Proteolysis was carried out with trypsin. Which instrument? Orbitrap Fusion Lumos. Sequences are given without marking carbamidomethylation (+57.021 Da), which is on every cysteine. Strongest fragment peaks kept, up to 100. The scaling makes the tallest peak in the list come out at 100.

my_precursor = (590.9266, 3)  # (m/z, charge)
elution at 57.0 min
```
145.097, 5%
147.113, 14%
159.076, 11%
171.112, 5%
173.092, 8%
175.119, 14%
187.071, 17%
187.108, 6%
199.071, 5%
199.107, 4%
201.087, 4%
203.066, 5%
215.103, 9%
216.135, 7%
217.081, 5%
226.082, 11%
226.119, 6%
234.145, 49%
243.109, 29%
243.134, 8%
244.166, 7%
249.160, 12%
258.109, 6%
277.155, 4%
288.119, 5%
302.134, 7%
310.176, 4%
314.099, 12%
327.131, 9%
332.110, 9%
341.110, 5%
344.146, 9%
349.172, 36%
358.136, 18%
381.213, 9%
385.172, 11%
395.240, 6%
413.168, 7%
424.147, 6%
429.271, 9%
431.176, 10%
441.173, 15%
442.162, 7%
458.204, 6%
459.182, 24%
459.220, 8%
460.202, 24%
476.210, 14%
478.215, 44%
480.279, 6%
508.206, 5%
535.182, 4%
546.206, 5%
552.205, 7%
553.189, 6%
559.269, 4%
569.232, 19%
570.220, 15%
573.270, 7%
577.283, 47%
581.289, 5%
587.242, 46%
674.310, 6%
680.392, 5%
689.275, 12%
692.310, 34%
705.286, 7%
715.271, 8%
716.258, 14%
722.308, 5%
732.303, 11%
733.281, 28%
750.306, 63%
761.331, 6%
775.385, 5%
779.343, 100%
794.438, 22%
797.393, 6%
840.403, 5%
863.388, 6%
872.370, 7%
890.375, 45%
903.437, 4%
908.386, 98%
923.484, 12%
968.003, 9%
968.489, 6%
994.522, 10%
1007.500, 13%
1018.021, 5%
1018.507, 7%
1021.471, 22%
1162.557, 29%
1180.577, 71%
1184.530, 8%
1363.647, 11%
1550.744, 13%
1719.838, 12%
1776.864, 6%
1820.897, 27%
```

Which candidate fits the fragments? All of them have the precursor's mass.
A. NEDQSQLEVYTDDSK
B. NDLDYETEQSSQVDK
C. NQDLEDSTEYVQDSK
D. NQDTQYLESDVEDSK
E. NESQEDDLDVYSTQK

D
The b and y ion matches total 3 for A, 3 for B, 5 for C, 16 for D and 3 for E.

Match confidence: 99%
Ion assignments: 779.343 -> y_7; 908.386 -> y_8; 750.306 -> b_6; 234.145 -> y_2; 577.283 -> y_5; 587.242 -> b_5; 890.375 -> y_8-H2O; 478.215 -> y_4; 349.172 -> y_3; 692.310 -> y_6; 243.109 -> b_2; 733.281 -> b_6-NH3; 460.202 -> y_4-H2O; 459.182 -> b_4; 1021.471 -> y_9; 569.232 -> b_5-H2O; 358.136 -> b_3; 570.220 -> b_5-NH3; 441.173 -> b_4-H2O; 147.113 -> y_1; 314.099 -> int. ESD-H2O; 249.160 -> int. YL-CO; 226.082 -> b_2-NH3; 431.176 -> int. ESDV; 344.146 -> int. DVE; 332.110 -> int. ESD; 215.103 -> int. DV; 1184.530 -> y_10; 243.134 -> int. LE; 216.135 -> y_2-H2O; 302.134 -> int. SDV; 187.108 -> int. DV-CO; 863.388 -> b_7; 761.331 -> y_7-H2O; 508.206 -> int. DTQY; 203.066 -> int. SD; 217.081 -> int. DT; 341.110 -> b_3-NH3; 722.308 -> a_6; 199.071 -> int. DT-H2O; 277.155 -> int. YL; 559.269 -> y_5-H2O
Probable co-eluting peptide: DAAENSLVAYK (2+), giving 187.071 -> b_2; 258.109 -> b_3; 310.176 -> y_2; 381.213 -> y_3; 480.279 -> y_4; 794.438 -> y_7; 923.484 -> y_8; 994.522 -> y_9